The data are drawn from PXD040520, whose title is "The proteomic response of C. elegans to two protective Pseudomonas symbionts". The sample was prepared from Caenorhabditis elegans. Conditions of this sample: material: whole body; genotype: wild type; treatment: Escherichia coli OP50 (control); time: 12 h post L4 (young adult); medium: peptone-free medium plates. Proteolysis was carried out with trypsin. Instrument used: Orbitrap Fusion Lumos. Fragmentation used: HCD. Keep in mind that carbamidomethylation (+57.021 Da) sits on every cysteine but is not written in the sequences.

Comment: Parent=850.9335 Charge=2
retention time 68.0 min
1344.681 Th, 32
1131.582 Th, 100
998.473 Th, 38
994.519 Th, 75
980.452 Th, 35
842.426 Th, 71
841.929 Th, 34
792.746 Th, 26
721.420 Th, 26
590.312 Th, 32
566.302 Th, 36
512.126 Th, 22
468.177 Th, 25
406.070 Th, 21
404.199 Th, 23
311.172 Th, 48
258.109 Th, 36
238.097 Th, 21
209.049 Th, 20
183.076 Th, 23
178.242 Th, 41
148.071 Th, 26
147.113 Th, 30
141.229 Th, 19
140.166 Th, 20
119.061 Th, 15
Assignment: EAGVNVHYQINETVK
Reliability: confident
Could also be: n/a
PTMs: none | Molecular formula: C74H117N21O25 | Calculated mass: 1699.8529 Da | Error: -0.3 ppm | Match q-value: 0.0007 | Source protein: Adenosine kinase (adk-1, Q93934) | Residues: 104-118 | Observed mass: 1699.852 Da
Peak assignments:
1344.681 Th, 32 <y11>
1131.582 Th, 100 <y9>
998.473 Th, 38 <b9>
994.519 Th, 75 <y8>
980.452 Th, 35 <b9-18>
842.426 Th, 71 <prec-17^2>
841.929 Th, 34 <prec-18^2>
792.746 Th, 26 <unassigned>
721.420 Th, 26 <unassigned>
590.312 Th, 32 <y5>
566.302 Th, 36 <y9^2>
512.126 Th, 22 <unassigned>
468.177 Th, 25 <unassigned>
406.070 Th, 21 <unassigned>
404.199 Th, 23 <unassigned>
311.172 Th, 48 <unassigned>
258.109 Th, 36 <b3>
238.097 Th, 21 <unassigned>
209.049 Th, 20 <unassigned>
183.076 Th, 23 <b2-18>
178.242 Th, 41 <unassigned>
148.071 Th, 26 <unassigned>
147.113 Th, 30 <y1>
141.229 Th, 19 <unassigned>
140.166 Th, 20 <unassigned>
119.061 Th, 15 <unassigned>